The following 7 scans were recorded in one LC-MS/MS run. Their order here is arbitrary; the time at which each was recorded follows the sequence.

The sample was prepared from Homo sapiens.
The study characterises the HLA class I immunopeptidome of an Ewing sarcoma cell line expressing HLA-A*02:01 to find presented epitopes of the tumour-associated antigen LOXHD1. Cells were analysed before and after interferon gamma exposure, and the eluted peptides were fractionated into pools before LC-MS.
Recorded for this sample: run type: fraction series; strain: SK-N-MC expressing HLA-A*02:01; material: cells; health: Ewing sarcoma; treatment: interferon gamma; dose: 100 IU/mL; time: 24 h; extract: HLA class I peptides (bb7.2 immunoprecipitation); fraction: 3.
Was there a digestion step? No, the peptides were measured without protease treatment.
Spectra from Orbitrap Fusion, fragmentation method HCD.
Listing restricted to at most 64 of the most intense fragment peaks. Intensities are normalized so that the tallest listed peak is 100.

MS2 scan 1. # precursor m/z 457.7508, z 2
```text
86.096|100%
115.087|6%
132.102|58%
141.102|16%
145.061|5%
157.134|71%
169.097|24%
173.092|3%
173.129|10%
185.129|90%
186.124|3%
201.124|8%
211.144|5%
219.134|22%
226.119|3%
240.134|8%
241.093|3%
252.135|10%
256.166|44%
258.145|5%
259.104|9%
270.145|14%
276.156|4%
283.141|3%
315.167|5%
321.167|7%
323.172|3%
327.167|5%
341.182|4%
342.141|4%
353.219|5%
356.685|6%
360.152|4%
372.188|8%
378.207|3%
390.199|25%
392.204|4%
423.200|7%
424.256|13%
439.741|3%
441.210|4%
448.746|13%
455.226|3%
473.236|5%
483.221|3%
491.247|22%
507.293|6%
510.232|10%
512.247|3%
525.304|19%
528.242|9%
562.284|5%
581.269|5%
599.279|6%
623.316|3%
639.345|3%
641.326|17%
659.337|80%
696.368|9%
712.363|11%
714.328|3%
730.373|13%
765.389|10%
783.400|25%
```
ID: ALAPATGGGSL - confident
Marked peaks:
```text
86.096|100% "Imm-L/I"
115.087|6% "?"
132.102|58% "y(1)"
141.102|16% "internal AP-CO"
145.061|5% "internal GS"
157.134|71% "a(2)"
169.097|24% "internal AP"
173.092|3% "internal AT"
173.129|10% "?"
185.129|90% "b(2)"
186.124|3% "?"
201.124|8% "y(2)-H2O"
211.144|5% "?"
219.134|22% "y(2)"
226.119|3% "?"
240.134|8% "internal APA"
241.093|3% "?"
252.135|10% "internal PAT-H2O"
256.166|44% "b(3)"
258.145|5% "y(3)-H2O"
259.104|9% "internal GGGS"
270.145|14% "internal PAT"
276.156|4% "y(3)"
283.141|3% "?"
315.167|5% "y(4)-H2O"
321.167|7% "?"
323.172|3% "?"
327.167|5% "internal PATG"
341.182|4% "internal APAT"
342.141|4% "?"
353.219|5% "b(4)"
356.685|6% "?"
360.152|4% "?"
372.188|8% "y(5)-H2O"
378.207|3% "?"
390.199|25% "y(5)"
392.204|4% "?"
423.200|7% "?"
424.256|13% "b(5)"
439.741|3% "?"
441.210|4% "internal PATGGG"
448.746|13% "parent-H2O^2"
455.226|3% "?"
473.236|5% "y(6)-H2O"
483.221|3% "?"
491.247|22% "y(6)"
507.293|6% "b(6)-H2O"
510.232|10% "?"
512.247|3% "?"
525.304|19% "b(6)"
528.242|9% "?"
562.284|5% "y(7)"
581.269|5% "?"
599.279|6% "?"
623.316|3% "?"
639.345|3% "b(8)"
641.326|17% "y(8)-H2O"
659.337|80% "y(8)"
696.368|9% "b(9)"
712.363|11% "y(9)-H2O"
714.328|3% "?"
730.373|13% "y(9)"
765.389|10% "b(10)-H2O"
783.400|25% "b(10)"
```
Retention time: 52.4 min

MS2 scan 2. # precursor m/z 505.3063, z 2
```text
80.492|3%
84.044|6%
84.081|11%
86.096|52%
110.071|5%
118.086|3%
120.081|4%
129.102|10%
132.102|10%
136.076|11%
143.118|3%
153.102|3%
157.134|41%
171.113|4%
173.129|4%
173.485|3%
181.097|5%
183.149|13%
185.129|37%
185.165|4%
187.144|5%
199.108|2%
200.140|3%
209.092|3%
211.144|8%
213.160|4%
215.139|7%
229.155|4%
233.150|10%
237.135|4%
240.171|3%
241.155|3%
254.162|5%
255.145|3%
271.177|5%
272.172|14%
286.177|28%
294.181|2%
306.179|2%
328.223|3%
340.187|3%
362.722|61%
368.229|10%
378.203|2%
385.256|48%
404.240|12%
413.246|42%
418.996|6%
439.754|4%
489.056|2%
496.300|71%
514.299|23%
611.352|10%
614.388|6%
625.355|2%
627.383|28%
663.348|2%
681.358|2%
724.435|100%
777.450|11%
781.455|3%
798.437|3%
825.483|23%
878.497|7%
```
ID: ALTPLEPRL - confident
Marked peaks:
```text
80.492|3% "?"
84.044|6% "Imm-E-H2O"
84.081|11% "?"
86.096|52% "Imm-L/I"
110.071|5% "?"
118.086|3% "?"
120.081|4% "?"
129.102|10% "?"
132.102|10% "y(1)"
136.076|11% "?"
143.118|3% "?"
153.102|3% "?"
157.134|41% "a(2)"
171.113|4% "internal TP-CO"
173.129|4% "?"
173.485|3% "?"
181.097|5% "internal TP-H2O"
183.149|13% "internal PL-CO"
185.129|37% "b(2)"
185.165|4% "?"
187.144|5% "internal LT-CO"
199.108|2% "internal TP"
200.140|3% "?"
209.092|3% "?"
211.144|8% "internal PL"
213.160|4% "?"
215.139|7% "internal LT"
229.155|4% "?"
233.150|10% "?"
237.135|4% "?"
240.171|3% "?"
241.155|3% "?"
254.162|5% "internal PR"
255.145|3% "?"
271.177|5% "y(2)-NH3"
272.172|14% "?"
286.177|28% "b(3)"
294.181|2% "?"
306.179|2% "?"
328.223|3% "?"
340.187|3% "internal PLE"
362.722|61% "y(6)^2"
368.229|10% "y(3)-NH3"
378.203|2% "?"
385.256|48% "y(3)"
404.240|12% "y(7)-H2O^2"
413.246|42% "y(7)^2"
418.996|6% "?"
439.754|4% "b(8)^2"
489.056|2% "?"
496.300|71% "parent-H2O^2"
514.299|23% "y(4)"
611.352|10% "?"
614.388|6% "?"
625.355|2% "b(6)"
627.383|28% "y(5)"
663.348|2% "?"
681.358|2% "?"
724.435|100% "y(6)"
777.450|11% "?"
781.455|3% "?"
798.437|3% "?"
825.483|23% "y(7)"
878.497|7% "?"
```
Retention time: 65.4 min

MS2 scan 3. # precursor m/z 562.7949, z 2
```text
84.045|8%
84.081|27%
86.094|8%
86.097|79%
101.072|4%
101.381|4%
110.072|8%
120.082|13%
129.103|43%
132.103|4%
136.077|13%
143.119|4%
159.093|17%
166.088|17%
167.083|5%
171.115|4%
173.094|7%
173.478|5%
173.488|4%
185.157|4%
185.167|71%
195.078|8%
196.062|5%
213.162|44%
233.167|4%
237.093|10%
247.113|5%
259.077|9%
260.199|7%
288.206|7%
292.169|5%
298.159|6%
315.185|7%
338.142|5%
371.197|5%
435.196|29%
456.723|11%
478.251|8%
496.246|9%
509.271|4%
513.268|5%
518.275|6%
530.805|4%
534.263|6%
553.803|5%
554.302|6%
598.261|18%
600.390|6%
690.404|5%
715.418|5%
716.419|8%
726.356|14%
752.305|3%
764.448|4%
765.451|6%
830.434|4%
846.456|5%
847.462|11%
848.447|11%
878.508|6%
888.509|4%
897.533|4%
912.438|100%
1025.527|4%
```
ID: VIWKYPTM[Oxidation]A - confident
Marked peaks:
```text
84.045|8% "?"
84.081|27% "Imm-K-NH3"
86.094|8% "?"
86.097|79% "Imm-L/I"
101.072|4% "?"
101.381|4% "?"
110.072|8% "?"
120.082|13% "?"
129.103|43% "?"
132.103|4% "?"
136.077|13% "Imm-Y"
143.119|4% "?"
159.093|17% "Imm-W"
166.088|17% "?"
167.083|5% "?"
171.115|4% "?"
173.094|7% "y(2)-CH4SO"
173.478|5% "?"
173.488|4% "?"
185.157|4% "?"
185.167|71% "a(2)"
195.078|8% "?"
196.062|5% "?"
213.162|44% "b(2)"
233.167|4% "?"
237.093|10% "y(2)"
247.113|5% "?"
259.077|9% "?"
260.199|7% "?"
288.206|7% "?"
292.169|5% "internal KY"
298.159|6% "?"
315.185|7% "internal WK"
338.142|5% "y(3)"
371.197|5% "y(4)-CH4SO"
435.196|29% "y(4)"
456.723|11% "y(7)^2"
478.251|8% "internal WKY"
496.246|9% "?"
509.271|4% "b(8)-H2O^2"
513.268|5% "y(8)^2"
518.275|6% "b(8)^2"
530.805|4% "?"
534.263|6% "y(5)-CH4SO"
553.803|5% "?"
554.302|6% "?"
598.261|18% "y(5)"
600.390|6% "?"
690.404|5% "b(5)"
715.418|5% "?"
716.419|8% "?"
726.356|14% "y(6)"
752.305|3% "?"
764.448|4% "?"
765.451|6% "?"
830.434|4% "?"
846.456|5% "?"
847.462|11% "?"
848.447|11% "?"
878.508|6% "?"
888.509|4% "b(7)"
897.533|4% "?"
912.438|100% "y(7)"
1025.527|4% "y(8)"
```
Retention time: 58.8 min

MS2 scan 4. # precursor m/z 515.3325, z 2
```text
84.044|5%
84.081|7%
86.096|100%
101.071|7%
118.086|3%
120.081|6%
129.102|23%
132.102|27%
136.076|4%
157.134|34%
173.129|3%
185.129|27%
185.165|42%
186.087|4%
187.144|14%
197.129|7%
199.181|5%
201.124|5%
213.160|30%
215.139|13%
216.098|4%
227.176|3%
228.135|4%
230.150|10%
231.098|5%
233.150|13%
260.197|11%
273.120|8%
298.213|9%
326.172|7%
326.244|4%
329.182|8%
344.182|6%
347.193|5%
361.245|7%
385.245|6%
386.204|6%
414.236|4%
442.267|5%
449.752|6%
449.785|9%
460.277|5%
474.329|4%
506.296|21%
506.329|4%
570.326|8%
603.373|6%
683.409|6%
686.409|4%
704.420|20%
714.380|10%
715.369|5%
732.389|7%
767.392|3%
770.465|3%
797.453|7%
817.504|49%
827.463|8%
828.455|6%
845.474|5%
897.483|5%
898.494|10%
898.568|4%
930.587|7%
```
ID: VLLTELTKL - confident
Marked peaks:
```text
84.044|5% "Imm-E-H2O"
84.081|7% "Imm-K-NH3"
86.096|100% "Imm-L/I"
101.071|7% "?"
118.086|3% "?"
120.081|6% "?"
129.102|23% "?"
132.102|27% "y(1)"
136.076|4% "?"
157.134|34% "?"
173.129|3% "?"
185.129|27% "?"
185.165|42% "a(2)"
186.087|4% "?"
187.144|14% "internal LT-CO"
197.129|7% "internal LT-H2O"
199.181|5% "internal LL-CO"
201.124|5% "?"
213.160|30% "b(2)"
215.139|13% "internal LT"
216.098|4% "?"
227.176|3% "internal LL"
228.135|4% "?"
230.150|10% "internal TK"
231.098|5% "internal TE"
233.150|13% "?"
260.197|11% "y(2)"
273.120|8% "?"
298.213|9% "?"
326.172|7% "internal LTE-H2O"
326.244|4% "b(3)"
329.182|8% "?"
344.182|6% "internal LTE"
347.193|5% "?"
361.245|7% "y(3)"
385.245|6% "?"
386.204|6% "?"
414.236|4% "?"
442.267|5% "?"
449.752|6% "?"
449.785|9% "b(8)^2"
460.277|5% "?"
474.329|4% "y(4)"
506.296|21% "?"
506.329|4% "parent-H2O^2"
570.326|8% "?"
603.373|6% "y(5)"
683.409|6% "?"
686.409|4% "y(6)-H2O"
704.420|20% "y(6)"
714.380|10% "?"
715.369|5% "?"
732.389|7% "?"
767.392|3% "?"
770.465|3% "b(7)"
797.453|7% "?"
817.504|49% "y(7)"
827.463|8% "?"
828.455|6% "?"
845.474|5% "?"
897.483|5% "?"
898.494|10% "?"
898.568|4% "b(8)"
930.587|7% "y(8)"
```
Looks chimeric with: ALLSGQLNTL [z=2] - 185.129 b(2), 233.150 y(2), 298.213 b(3), 347.193 y(3), 385.245 b(4), 442.267 b(5), 460.277 y(4), 570.326 b(6), 683.409 b(7), 732.389 y(7), 797.453 b(8), 845.474 y(8), 898.494 b(9)
Retention time: 82.6 min

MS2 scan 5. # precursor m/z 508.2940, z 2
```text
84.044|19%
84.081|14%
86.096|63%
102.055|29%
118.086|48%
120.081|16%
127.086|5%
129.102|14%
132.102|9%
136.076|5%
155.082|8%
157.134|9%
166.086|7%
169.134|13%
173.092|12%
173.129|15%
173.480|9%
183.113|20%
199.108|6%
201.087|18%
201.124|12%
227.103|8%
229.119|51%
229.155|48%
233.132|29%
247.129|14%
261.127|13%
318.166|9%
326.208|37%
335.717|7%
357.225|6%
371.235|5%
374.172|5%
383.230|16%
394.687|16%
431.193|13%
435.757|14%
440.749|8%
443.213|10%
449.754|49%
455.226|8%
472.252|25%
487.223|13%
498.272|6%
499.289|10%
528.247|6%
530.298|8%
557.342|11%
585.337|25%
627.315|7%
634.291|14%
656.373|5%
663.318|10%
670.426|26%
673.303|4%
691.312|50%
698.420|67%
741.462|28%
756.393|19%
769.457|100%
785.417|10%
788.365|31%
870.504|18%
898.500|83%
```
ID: SLRDLLAEV - confident
Marked peaks:
```text
84.044|19% "Imm-E-H2O"
84.081|14% "?"
86.096|63% "Imm-L/I"
102.055|29% "Imm-E"
118.086|48% "y(1)"
120.081|16% "?"
127.086|5% "?"
129.102|14% "?"
132.102|9% "?"
136.076|5% "?"
155.082|8% "?"
157.134|9% "?"
166.086|7% "?"
169.134|13% "?"
173.092|12% "internal AE-CO"
173.129|15% "a(2)"
173.480|9% "?"
183.113|20% "b(2)-H2O"
199.108|6% "?"
201.087|18% "internal AE"
201.124|12% "b(2)"
227.103|8% "?"
229.119|51% "y(2)-H2O"
229.155|48% "?"
233.132|29% "?"
247.129|14% "y(2)"
261.127|13% "?"
318.166|9% "y(3)"
326.208|37% "?"
335.717|7% "?"
357.225|6% "b(3)"
371.235|5% "?"
374.172|5% "?"
383.230|16% "?"
394.687|16% "?"
431.193|13% "?"
435.757|14% "?"
440.749|8% "b(8)-H2O^2"
443.213|10% "?"
449.754|49% "b(8)^2"
455.226|8% "b(4)-NH3"
472.252|25% "b(4)"
487.223|13% "?"
498.272|6% "?"
499.289|10% "parent-H2O^2"
528.247|6% "?"
530.298|8% "?"
557.342|11% "a(5)"
585.337|25% "b(5)"
627.315|7% "?"
634.291|14% "?"
656.373|5% "?"
663.318|10% "?"
670.426|26% "a(6)"
673.303|4% "?"
691.312|50% "?"
698.420|67% "b(6)"
741.462|28% "a(7)"
756.393|19% "?"
769.457|100% "b(7)"
785.417|10% "?"
788.365|31% "?"
870.504|18% "a(8)"
898.500|83% "b(8)"
```
Retention time: 92.6 min

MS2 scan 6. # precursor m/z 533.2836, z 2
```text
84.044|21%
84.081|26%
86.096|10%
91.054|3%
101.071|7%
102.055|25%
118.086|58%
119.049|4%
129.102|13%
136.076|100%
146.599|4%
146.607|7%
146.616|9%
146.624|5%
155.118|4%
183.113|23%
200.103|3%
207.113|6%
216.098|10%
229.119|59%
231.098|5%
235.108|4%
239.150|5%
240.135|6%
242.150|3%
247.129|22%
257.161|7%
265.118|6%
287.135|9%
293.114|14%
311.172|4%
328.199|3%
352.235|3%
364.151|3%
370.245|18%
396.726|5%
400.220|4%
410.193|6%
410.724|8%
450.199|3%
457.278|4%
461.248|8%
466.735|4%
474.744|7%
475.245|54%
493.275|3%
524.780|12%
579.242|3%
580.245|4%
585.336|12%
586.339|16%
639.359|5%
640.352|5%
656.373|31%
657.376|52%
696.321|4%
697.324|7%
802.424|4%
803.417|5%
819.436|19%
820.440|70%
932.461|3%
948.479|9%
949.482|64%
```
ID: KQISQAYEV - confident
Marked peaks:
```text
84.044|21% "Imm-E-H2O"
84.081|26% "Imm-K-NH3"
86.096|10% "Imm-L/I"
91.054|3% "?"
101.071|7% "Imm-Q"
102.055|25% "Imm-E"
118.086|58% "y(1)"
119.049|4% "?"
129.102|13% "?"
136.076|100% "Imm-Y"
146.599|4% "?"
146.607|7% "?"
146.616|9% "?"
146.624|5% "?"
155.118|4% "?"
183.113|23% "?"
200.103|3% "internal QA"
207.113|6% "internal AY-CO"
216.098|10% "internal SQ"
229.119|59% "y(2)-H2O"
231.098|5% "?"
235.108|4% "internal AY"
239.150|5% "b(2)-H2O"
240.135|6% "b(2)-NH3"
242.150|3% "internal QI"
247.129|22% "y(2)"
257.161|7% "b(2)"
265.118|6% "internal YE-CO"
287.135|9% "internal SQA"
293.114|14% "internal YE"
311.172|4% "?"
328.199|3% "?"
352.235|3% "b(3)-H2O"
364.151|3% "internal AYE"
370.245|18% "b(3)"
396.726|5% "?"
400.220|4% "internal ISQA"
410.193|6% "y(3)"
410.724|8% "?"
450.199|3% "internal SQAY"
457.278|4% "b(4)"
461.248|8% "?"
466.735|4% "?"
474.744|7% "b(8)^2"
475.245|54% "?"
493.275|3% "?"
524.780|12% "?"
579.242|3% "?"
580.245|4% "?"
585.336|12% "b(5)"
586.339|16% "?"
639.359|5% "?"
640.352|5% "?"
656.373|31% "b(6)"
657.376|52% "?"
696.321|4% "y(6)"
697.324|7% "?"
802.424|4% "?"
803.417|5% "?"
819.436|19% "b(7)"
820.440|70% "?"
932.461|3% "?"
948.479|9% "b(8)"
949.482|64% "?"
```
Retention time: 36.6 min

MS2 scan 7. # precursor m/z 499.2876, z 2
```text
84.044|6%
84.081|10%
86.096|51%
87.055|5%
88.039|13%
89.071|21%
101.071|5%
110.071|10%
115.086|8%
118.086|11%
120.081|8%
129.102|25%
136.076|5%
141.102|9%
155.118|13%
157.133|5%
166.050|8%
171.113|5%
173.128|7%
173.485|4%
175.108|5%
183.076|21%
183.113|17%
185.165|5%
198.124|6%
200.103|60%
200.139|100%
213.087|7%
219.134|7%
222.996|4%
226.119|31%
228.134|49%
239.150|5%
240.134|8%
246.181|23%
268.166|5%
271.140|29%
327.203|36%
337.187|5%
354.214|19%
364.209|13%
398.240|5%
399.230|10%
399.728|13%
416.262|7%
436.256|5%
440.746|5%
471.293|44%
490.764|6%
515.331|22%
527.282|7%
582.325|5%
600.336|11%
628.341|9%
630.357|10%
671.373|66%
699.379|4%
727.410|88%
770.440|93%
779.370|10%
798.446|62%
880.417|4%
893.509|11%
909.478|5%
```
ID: NLVAEPQKV - confident
Marked peaks:
```text
84.044|6% "Imm-E-H2O"
84.081|10% "Imm-K-NH3"
86.096|51% "Imm-L/I"
87.055|5% "a(1)"
88.039|13% "?"
89.071|21% "?"
101.071|5% "Imm-Q"
110.071|10% "?"
115.086|8% "?"
118.086|11% "y(1)"
120.081|8% "?"
129.102|25% "?"
136.076|5% "?"
141.102|9% "?"
155.118|13% "?"
157.133|5% "?"
166.050|8% "?"
171.113|5% "internal VA"
173.128|7% "?"
173.485|4% "?"
175.108|5% "?"
183.076|21% "?"
183.113|17% "?"
185.165|5% "?"
198.124|6% "internal PQ-CO"
200.103|60% "?"
200.139|100% "a(2)"
213.087|7% "?"
219.134|7% "?"
222.996|4% "?"
226.119|31% "internal PQ"
228.134|49% "b(2)"
239.150|5% "?"
240.134|8% "?"
246.181|23% "y(2)"
268.166|5% "?"
271.140|29% "?"
327.203|36% "b(3)"
337.187|5% "?"
354.214|19% "internal PQK"
364.209|13% "?"
398.240|5% "b(4)"
399.230|10% "?"
399.728|13% "?"
416.262|7% "?"
436.256|5% "?"
440.746|5% "b(8)^2"
471.293|44% "y(4)"
490.764|6% "?"
515.331|22% "?"
527.282|7% "b(5)"
582.325|5% "y(5)-H2O"
600.336|11% "y(5)"
628.341|9% "?"
630.357|10% "?"
671.373|66% "y(6)"
699.379|4% "?"
727.410|88% "?"
770.440|93% "y(7)"
779.370|10% "?"
798.446|62% "?"
880.417|4% "?"
893.509|11% "?"
909.478|5% "?"
```
Looks chimeric with: AQAPDLQRV [z=2] - 200.103 b(2), 271.140 b(3), 515.331 y(4), 630.357 y(5), 727.410 y(6), 798.446 y(7)
Retention time: 38.5 min